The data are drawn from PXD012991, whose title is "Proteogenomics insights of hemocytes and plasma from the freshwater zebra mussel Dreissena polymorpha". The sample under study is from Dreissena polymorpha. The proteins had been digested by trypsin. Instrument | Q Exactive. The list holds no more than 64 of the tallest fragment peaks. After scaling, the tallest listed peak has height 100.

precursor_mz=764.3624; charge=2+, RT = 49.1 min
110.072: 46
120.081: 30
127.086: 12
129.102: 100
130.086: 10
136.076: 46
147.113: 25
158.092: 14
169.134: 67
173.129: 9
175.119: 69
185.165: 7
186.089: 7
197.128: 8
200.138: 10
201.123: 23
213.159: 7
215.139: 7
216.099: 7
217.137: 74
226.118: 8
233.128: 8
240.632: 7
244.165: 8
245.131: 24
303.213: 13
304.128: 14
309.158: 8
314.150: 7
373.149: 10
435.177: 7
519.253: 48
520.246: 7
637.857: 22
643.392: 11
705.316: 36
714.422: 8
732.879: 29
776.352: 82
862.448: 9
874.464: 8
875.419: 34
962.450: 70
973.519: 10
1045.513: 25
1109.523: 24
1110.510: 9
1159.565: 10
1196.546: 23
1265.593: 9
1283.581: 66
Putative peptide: IMSSFSVAADQSER
How sure: firm
Next best: none
Modifications: none
Formula: C63H102N18O24S
Precursor error: +4.4 ppm
Explained intensity: 49%
Bonds covered: 9 of 13
Source protein: PB1 domain-containing protein (DPMN_051211, A0A9D4CJ14)
Residues: 188-201
Peak annotations: 175.119 y1+, 519.253 y4+, 705.316 y6+, 776.352 y7+, 875.419 y8+, 962.450 y9+, 1109.523 y10+, 1196.546 y11+, 1283.581 y12+, 245.131 b2+, 158.092 y1-NH3+, 314.150 b3-H2O+, 217.137 a2+, 216.099 internal QS, 120.081 imm(F)